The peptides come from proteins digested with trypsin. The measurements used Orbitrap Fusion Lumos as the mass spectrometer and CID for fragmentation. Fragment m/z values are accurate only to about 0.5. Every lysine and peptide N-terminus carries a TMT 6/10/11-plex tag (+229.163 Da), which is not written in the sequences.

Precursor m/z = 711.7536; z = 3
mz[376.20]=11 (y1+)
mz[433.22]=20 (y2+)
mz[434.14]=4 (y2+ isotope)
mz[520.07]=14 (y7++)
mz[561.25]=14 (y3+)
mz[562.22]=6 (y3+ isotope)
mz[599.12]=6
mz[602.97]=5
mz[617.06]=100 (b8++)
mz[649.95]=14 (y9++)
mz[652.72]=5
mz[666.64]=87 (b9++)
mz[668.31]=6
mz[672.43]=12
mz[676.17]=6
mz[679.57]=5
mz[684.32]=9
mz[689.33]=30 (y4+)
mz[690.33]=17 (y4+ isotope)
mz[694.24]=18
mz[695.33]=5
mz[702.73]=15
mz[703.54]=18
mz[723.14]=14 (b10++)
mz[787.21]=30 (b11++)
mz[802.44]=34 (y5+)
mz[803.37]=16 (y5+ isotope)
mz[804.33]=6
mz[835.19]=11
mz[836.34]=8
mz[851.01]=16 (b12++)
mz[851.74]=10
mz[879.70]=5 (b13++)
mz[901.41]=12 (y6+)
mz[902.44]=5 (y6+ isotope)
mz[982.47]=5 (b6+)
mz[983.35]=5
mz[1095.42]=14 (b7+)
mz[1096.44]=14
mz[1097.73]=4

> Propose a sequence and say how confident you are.
- ILTYDFIHVIQQGK - almost certain, 99%

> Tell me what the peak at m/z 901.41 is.
The m/z 901.41 peak is y6+, meaning the last 6 residues (VIQQGK), charge 1+.

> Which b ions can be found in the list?
b6, b7, b8, b9, b10, b11, b12 and b13.

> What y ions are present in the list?
y1, y2, y3, y4, y5, y6, y7 and y9.

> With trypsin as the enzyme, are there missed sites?
No site was missed.